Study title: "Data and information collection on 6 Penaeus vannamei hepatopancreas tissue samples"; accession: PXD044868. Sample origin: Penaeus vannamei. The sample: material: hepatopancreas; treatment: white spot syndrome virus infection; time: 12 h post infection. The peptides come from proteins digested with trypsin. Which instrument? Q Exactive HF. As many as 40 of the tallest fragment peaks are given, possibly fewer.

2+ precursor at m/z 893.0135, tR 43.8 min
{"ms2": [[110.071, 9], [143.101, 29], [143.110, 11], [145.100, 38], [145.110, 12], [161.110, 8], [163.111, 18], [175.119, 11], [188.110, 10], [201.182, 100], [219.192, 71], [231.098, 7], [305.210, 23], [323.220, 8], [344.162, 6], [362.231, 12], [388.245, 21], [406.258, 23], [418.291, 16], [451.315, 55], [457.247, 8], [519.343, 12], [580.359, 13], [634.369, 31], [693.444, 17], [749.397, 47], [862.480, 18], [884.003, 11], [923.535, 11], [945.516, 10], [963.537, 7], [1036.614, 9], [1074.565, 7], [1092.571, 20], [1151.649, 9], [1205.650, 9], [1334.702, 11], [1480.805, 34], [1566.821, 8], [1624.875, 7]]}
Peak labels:
y(1) +K(+304.21): 451.315
y(2) +E: 580.359
y(3) +L: 693.444
y(5) +TE: 923.535
y(6) +L: 1036.614
y(7) +D: 1151.649
b(1) +(+304.21)-T: 406.258
b(2) +L: 519.343
b(3) +D: 634.369
b(4) +D: 749.397
b(5) +L: 862.480
b(6) +T: 963.537
b(7) +E: 1092.571
b(8) +L: 1205.650
b(9) +E: 1334.702
b(6)-18: 945.516
b(7)-18: 1074.565
prec-18(2+): 884.003
internal TE: 231.098
whole tag: 305.210
Shortlist:
- (+304.21)-TLDDLTELEK(+304.21) | 0.99
Formula: C64[13C]14H133N17[15N]2O27
Calculated monoisotopic mass: 1784.0029 Da
Share of listed intensity explained: 45%
Bond coverage: 9 of 9
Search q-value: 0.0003
Precursor neutral mass: 1784.012 Da